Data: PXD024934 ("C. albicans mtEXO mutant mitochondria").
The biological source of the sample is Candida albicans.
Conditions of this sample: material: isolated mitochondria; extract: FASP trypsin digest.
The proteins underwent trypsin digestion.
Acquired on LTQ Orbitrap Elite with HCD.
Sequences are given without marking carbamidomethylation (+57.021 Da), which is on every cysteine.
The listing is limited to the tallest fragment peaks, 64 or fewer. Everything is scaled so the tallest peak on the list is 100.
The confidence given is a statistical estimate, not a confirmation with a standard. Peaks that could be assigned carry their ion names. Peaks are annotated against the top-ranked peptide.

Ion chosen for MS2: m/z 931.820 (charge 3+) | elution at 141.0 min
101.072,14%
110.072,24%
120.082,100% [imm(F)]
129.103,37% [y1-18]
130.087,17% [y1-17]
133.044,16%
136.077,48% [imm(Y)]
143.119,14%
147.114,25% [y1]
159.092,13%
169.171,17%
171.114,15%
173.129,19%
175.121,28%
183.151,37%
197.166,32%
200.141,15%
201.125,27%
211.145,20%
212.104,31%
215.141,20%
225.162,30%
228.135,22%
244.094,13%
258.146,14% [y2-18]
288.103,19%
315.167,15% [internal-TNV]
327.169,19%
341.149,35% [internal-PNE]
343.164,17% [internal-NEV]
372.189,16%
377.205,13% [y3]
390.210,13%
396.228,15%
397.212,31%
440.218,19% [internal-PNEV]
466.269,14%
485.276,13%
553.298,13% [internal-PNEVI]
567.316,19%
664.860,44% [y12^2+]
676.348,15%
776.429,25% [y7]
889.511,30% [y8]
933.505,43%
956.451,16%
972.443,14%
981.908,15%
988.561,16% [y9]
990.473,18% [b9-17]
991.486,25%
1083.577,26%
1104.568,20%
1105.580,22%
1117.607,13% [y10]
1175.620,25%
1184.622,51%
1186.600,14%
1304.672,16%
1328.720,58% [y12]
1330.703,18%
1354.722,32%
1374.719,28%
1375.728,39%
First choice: TTNVNNSYIFTPIPNEVINATITEK - 90%
Mods: none
Chemical formula: C124H197N31O42
Bond coverage: 7 of 24
Protein: JAB1/MPN/MOV34 metalloenzyme domain-containing protein (CAALFM_C502660CA, Q5AG96)
Observed mass: 2792.438 Da